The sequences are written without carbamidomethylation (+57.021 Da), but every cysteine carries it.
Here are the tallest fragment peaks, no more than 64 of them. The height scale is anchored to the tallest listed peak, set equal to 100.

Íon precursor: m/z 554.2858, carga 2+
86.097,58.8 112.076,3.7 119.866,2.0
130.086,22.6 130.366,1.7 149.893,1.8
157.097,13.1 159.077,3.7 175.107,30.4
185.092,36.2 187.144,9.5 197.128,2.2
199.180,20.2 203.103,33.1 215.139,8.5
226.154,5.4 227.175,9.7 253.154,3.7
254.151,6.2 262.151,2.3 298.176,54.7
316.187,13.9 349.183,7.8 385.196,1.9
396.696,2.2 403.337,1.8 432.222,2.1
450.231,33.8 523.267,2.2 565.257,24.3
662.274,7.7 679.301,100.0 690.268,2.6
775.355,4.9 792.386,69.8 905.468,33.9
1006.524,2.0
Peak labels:
ion	m/z
y2	262.151
y3	349.183
y4	450.231
y5	565.257
y6	679.301
y7	792.386
y7(2+)	396.696
y8	905.468
y9	1006.524
b2	203.103
b3	316.187
y4-H2O	432.222
y6-NH3	662.274
y7-NH3	775.355
b2-H2O	185.092
b3-H2O	298.176
a2	175.107
int TL-CO	187.144
int TL-H2O	197.128
int LL-CO	199.180
int TL	215.139
int LL	227.175
imm L/I	86.097
Possible peptides:
  TTLLNDTSSR (prob. 0.99)
Mods: none
Calculated mass: 1106.5568 Da
Precursor error: +0.3 ppm
Intensity explained: 89%

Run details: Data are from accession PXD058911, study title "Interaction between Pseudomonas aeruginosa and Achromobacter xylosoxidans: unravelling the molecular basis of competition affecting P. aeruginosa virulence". The study's record names Pseudomonas aeruginosa and Achromobacter xylosoxidans. Cleavage enzyme: trypsin. Instrument | Q Exactive HF.